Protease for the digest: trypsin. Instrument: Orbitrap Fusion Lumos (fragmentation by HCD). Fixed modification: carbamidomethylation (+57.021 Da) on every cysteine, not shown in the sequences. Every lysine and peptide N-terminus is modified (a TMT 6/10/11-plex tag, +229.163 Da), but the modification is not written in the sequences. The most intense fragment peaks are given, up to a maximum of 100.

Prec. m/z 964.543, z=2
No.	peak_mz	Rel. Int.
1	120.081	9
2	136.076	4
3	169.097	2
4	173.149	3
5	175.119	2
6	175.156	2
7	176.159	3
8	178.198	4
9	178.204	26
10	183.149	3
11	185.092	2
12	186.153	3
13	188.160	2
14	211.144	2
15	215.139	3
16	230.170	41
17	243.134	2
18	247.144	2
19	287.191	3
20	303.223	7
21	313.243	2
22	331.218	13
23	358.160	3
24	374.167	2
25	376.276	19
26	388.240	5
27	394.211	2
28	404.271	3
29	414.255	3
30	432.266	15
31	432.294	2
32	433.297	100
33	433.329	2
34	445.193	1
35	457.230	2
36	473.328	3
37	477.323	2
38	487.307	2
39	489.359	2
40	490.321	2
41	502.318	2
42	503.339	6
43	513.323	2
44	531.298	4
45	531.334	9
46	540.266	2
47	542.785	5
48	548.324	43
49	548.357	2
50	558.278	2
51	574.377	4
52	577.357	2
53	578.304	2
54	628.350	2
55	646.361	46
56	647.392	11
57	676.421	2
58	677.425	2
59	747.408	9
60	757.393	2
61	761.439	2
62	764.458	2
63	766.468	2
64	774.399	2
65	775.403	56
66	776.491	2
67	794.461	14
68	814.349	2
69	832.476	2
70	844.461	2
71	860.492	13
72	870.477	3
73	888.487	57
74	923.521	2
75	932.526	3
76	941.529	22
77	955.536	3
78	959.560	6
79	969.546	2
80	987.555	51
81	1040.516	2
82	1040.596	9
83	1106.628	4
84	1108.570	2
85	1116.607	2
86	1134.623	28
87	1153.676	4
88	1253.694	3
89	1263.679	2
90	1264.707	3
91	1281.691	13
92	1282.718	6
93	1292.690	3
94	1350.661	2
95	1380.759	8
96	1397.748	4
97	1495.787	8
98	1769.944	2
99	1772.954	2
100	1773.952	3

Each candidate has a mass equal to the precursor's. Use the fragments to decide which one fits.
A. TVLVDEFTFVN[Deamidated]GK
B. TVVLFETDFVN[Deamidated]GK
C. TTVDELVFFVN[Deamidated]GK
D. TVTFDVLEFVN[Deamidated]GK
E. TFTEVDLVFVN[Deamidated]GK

C, TTVDELVFFVN[Deamidated]GK. The b and y ion matches total 10 for A, 10 for B, 21 for C, 13 for D and 10 for E.

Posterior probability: 0.99
Marked peaks: 376.276 is y1 +K | 433.297 is y2 +G | 548.324 is y3 +N[Deamidated] | 647.392 is y4 +V | 794.461 is y5 +F | 941.529 is y6 +F | 1040.596 is y7 +V | 1153.676 is y8 +L | 1282.718 is y9 +E | 1397.748 is y10 +D | 331.218 is b1 +T | 432.266 is b2 +T | 531.334 is b3 +V | 646.361 is b4 +D | 775.403 is b5 +E | 888.487 is b6 +L | 987.555 is b7 +V | 1134.623 is b8 +F | 1281.691 is b9 +F | 1380.759 is b10 +V | 1495.787 is b11 +N[Deamidated] | 531.298 is y3-17 | 1264.707 is y9-18 | 414.255 is b2-18 | 513.323 is b3-18 | 628.350 is b4-18 | 757.393 is b5-18 | 870.477 is b6-18 | 969.546 is b7-18 | 1116.607 is b8-18 | 1263.679 is b9-18 | 303.223 is a1 | 404.271 is a2 | 503.339 is a3 | 747.408 is a5 | 860.492 is a6 | 959.560 is a7 | 1106.628 is a8 | 1253.694 is a9 | 955.536 is p-18(2+) | 215.139 is int EL-28 | 243.134 is int EL | 247.144 is int VF | 358.160 is int DEL | 394.211 is int VFF | 445.193 is int TVDE | 457.230 is int VDEL | 120.081 is F immonium | 230.170 is intact tag